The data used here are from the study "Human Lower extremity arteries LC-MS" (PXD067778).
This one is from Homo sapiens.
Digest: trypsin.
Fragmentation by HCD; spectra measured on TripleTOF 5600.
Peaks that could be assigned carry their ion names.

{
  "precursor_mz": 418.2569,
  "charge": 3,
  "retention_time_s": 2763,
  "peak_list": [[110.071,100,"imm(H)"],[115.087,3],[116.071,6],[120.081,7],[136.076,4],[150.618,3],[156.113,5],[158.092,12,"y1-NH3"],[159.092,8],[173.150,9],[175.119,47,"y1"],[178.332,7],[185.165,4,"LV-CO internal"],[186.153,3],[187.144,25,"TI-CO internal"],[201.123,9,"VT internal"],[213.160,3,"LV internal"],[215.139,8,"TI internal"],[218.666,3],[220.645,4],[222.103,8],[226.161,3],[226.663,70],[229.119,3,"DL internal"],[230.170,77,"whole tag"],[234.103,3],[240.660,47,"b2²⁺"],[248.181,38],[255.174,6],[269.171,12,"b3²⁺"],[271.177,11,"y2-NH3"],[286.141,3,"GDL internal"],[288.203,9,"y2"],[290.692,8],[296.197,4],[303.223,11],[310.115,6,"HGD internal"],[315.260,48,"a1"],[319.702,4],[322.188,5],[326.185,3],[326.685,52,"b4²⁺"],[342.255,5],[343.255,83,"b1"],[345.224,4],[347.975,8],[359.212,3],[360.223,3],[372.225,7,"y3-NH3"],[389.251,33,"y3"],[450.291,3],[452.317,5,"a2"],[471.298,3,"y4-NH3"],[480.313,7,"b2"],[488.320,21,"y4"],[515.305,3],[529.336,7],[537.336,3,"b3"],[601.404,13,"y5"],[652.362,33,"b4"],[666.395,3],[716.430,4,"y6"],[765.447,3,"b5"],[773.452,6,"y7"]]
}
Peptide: [TMT6plex]-LHGDLVTIR - 0.99
Modifications: a TMT 6/10/11-plex tag on the N-terminus
Precursor error: -1.1 ppm
Share of listed intensity explained: 73%
Backbone bonds with an ion: 8 of 8
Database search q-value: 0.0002
Neutral mass: 1251.749 Da
Order taken from the database: none